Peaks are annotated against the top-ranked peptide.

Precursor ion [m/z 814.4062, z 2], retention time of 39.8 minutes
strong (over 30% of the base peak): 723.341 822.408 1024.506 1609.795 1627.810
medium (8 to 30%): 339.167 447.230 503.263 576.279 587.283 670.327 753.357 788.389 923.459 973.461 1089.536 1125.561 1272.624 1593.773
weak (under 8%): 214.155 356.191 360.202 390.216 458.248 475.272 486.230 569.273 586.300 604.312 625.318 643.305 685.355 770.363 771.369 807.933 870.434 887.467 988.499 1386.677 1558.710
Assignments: 360.202: y_3, 447.230: y_4, 576.279: y_5, 723.341: y_6, 822.408: y_7, 923.459: y_8, 1024.506: y_9, 1125.561: y_10, 1272.624: y_11, 1386.677: y_12, 356.191: b_3, 503.263: b_4, 604.312: b_5, 339.167: b_3-NH3, 486.230: b_4-NH3, 586.300: b_5-H2O, 587.283: b_5-NH3, 788.389: b_7-H2O, 887.467: b_8-H2O, 214.155: a_2, 1627.810: precursor
Hits:
1. QINFTTTVFESQGR	99%
Mods: none
Elemental formula: C71H110N20O24
Calculated monoisotopic mass: 1626.8002 Da
Precursor mass error: -1.4 ppm
Share of listed intensity explained: 64%
Cleavages seen: 10 of 13
Precursor neutral mass: 1626.798 Da

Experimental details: The sample was taken from Flavobacterium johnsoniae. The proteins had been digested by trypsin. The peptides were measured on timsTOF Pro.